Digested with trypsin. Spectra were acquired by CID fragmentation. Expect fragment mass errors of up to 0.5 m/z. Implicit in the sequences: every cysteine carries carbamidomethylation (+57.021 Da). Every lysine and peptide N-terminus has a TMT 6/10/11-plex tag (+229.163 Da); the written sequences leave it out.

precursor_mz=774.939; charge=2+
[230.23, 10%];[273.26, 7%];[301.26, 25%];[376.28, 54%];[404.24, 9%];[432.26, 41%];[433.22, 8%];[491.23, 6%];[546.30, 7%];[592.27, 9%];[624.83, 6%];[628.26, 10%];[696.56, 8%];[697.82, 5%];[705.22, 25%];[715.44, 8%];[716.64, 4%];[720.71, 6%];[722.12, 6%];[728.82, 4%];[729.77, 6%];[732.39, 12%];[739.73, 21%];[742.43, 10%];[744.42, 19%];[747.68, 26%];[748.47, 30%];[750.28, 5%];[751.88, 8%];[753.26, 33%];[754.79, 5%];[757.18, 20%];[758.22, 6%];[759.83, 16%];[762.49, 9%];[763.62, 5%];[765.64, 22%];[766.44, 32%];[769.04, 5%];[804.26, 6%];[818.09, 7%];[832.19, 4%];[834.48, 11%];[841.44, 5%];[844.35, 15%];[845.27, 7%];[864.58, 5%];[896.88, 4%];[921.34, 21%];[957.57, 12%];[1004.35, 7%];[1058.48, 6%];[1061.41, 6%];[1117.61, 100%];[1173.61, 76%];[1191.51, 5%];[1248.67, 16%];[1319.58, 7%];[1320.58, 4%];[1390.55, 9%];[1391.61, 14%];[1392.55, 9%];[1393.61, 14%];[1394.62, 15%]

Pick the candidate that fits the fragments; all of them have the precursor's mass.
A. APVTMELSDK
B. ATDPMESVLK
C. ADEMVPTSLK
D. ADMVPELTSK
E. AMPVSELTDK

Choose E, AMPVSELTDK. Compare the matched b and y ions: 8 for A, 6 for B, 6 for C, 6 for D and 17 for E.

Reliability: 0.99
Fragment matches:
| m/z | ion |
|---|---|
| 273.26 | a1 |
| 301.26 | b1 |
| 376.28 | y1 |
| 404.24 | a2 |
| 432.26 | b2 |
| 433.22 | b2 isotope |
| 491.23 | y2 |
| 592.27 | y3 |
| 624.83 | y9 2+ |
| 628.26 | b4 |
| 715.44 | b5 |
| 834.48 | y5 |
| 844.35 | b6 |
| 845.27 | b6 isotope |
| 957.57 | b7 |
| 1058.48 | b8 |
| 1117.61 | y8 |
| 1173.61 | b9 |
| 1248.67 | y9 |